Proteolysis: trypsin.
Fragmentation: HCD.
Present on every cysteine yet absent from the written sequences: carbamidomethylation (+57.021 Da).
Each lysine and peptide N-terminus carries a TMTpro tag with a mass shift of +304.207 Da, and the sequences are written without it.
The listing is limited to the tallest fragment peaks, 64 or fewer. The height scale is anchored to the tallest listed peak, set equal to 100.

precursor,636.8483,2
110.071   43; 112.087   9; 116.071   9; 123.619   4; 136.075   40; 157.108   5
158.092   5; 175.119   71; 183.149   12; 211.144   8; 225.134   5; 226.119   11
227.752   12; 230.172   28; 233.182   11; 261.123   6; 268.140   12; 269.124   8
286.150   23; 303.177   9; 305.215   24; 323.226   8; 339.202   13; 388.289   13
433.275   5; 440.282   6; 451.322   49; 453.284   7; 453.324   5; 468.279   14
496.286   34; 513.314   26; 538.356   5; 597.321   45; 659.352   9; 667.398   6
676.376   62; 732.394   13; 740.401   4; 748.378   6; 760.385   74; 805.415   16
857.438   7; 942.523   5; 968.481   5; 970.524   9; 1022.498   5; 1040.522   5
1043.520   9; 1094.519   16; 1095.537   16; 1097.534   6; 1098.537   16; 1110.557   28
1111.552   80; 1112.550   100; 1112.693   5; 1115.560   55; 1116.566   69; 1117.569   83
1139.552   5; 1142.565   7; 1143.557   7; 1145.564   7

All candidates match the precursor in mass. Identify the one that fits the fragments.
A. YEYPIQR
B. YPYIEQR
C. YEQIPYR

A, namely YEYPIQR. Matched ions (b and y): 10 for A, 5 for B and 5 for C.

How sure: 0.99
Identified fragments: y1 (175.12); y2 (303.18); y4 (513.31); y5 (676.38); y6 (805.42); b1 (468.28); b2 (597.32); b3 (760.39); b4 (857.44); b5 (970.52); y1-H2O (157.11); y1-NH3 (158.09); y2-NH3 (286.15); y4-NH3 (496.29); y5-NH3 (659.35); a1 (440.28); a3 (732.39); a5 (942.52); int. PIQ (339.20); Imm-R-NH3 (112.09); Imm-Y (136.08); whole tag (305.22)